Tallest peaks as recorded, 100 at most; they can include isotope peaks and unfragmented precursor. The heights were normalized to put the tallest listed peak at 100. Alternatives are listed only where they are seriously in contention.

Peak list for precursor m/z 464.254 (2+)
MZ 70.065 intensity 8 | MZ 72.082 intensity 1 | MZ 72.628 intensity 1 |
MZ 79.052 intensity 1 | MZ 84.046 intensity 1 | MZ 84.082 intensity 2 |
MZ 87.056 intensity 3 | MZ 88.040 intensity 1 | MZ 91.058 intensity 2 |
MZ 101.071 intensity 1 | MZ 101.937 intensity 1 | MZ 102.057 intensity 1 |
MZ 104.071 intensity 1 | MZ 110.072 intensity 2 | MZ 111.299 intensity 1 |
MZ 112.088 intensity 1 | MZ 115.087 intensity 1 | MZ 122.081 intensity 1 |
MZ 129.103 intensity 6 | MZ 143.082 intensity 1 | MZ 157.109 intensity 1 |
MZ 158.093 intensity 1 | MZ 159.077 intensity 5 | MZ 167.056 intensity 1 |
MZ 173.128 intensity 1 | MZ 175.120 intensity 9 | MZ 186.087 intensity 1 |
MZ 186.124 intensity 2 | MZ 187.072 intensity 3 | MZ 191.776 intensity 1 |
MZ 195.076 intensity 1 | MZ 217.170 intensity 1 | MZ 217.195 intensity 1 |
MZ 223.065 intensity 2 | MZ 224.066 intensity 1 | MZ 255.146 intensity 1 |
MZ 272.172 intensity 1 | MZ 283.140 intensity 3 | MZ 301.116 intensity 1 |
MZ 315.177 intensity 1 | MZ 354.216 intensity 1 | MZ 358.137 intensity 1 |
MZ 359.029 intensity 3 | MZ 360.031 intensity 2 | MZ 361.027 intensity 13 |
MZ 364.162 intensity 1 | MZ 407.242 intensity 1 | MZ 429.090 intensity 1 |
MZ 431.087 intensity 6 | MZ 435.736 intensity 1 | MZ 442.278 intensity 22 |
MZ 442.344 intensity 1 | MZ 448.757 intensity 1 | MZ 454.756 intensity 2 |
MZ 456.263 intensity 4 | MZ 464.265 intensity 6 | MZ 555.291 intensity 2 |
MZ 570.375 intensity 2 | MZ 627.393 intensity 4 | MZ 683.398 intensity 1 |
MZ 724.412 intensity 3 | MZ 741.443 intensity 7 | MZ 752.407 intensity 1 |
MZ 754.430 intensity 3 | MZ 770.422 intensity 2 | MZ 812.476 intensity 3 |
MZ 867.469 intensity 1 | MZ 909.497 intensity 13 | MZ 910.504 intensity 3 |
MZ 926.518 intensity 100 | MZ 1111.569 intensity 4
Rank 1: DANGKPLGR
Chance of being right: 0.99
PTMs: none | Elemental formula: C38H66N14O13 | Share of listed intensity explained: 28% | Cleavages seen: 6 of 8 | From protein: Peptidyl-prolyl cis-trans isomerase F, mitochondrial (PPIF, P30405) | Residues: 53-61 | Protein's organism: Homo sapiens | Measured neutral mass: 926.493 Da
Ion assignments: 175.120 [y1]; 442.278 [y4]; 570.375 [y5]; 627.393 [y6]; 741.443 [y7]; 812.476 [y8]; 187.072 [b2]; 301.116 [b3]; 358.137 [b4]; 157.109 [y1-H2O]; 158.093 [y1-NH3]; 724.412 [y7-NH3]; 283.140 [b6-H2O 2+]; 88.040 [a1]; 159.077 [a2]; 70.065 [P immonium]; 84.082 [K-NH3 immonium]; 87.056 [N immonium]; 112.088 [R-NH3 immonium]

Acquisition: Organism: Homo sapiens. Sample preparation did not include digestion with a protease. Which instrument? orbitrap.